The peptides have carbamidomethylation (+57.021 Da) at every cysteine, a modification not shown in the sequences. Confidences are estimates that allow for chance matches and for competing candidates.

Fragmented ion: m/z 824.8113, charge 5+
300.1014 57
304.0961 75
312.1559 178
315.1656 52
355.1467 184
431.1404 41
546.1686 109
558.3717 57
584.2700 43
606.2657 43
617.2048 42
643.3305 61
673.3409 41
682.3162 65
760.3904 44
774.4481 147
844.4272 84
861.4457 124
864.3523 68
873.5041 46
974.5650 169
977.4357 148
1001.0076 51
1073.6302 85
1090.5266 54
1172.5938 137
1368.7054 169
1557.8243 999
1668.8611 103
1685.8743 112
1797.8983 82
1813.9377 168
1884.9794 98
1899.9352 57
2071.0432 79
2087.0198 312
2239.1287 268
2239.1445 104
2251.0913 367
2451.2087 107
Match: IFGTINNTPVDLTFSCTPAGEAGAQPDNSAVTVSEGVVRK
Reliability: 90%
Mods: only the fixed ones; Formula: C177H283N49O62S; Error: -0.4 ppm; Backbone bonds with an ion: 14 of 39; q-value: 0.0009; Organism: Nitrososphaera viennensis
Assigned peaks:
300.1014 57 unknown
304.0961 75 unknown
312.1559 178 PVD internal
315.1656 52 unknown
355.1467 184 unknown
431.1404 41 unknown
546.1686 109 unknown
558.3717 57 y5
584.2700 43 PDNSAV internal
606.2657 43 unknown
617.2048 42 unknown
643.3305 61 unknown
673.3409 41 unknown
682.3162 65 unknown
760.3904 44 b7
774.4481 147 y7
844.4272 84 b8-NH3
861.4457 124 b8
864.3523 68 unknown
873.5041 46 y8
974.5650 169 y9
977.4357 148 unknown
1001.0076 51 unknown
1073.6302 85 y10
1090.5266 54 unknown
1172.5938 137 b11
1368.7054 169 b13-H2O
1557.8243 999 y15
1668.8611 103 y16-NH3
1685.8743 112 y16
1797.8983 82 unknown
1813.9377 168 y18
1884.9794 98 y19
1899.9352 57 unknown
2071.0432 79 y21
2087.0198 312 unknown
2239.1287 268 y23
2239.1445 104 unknown
2251.0913 367 unknown
2451.2087 107 unknown

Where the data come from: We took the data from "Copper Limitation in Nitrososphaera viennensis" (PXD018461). The sample was obtained from Nitrososphaera viennensis EN76. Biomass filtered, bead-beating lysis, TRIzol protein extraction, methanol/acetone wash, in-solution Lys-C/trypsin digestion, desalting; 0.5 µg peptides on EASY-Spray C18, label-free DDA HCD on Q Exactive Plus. Recorded for this sample: strain: EN76; material: cells; treatment: copper limitation (TETA chelator); time: 13 days; extract: TRIzol protein extract. Protease used: trypsin. MS instrument: Q Exactive Plus. Peaks come from MaxQuant's processed lists, in which most multiply charged fragments are given as 1+.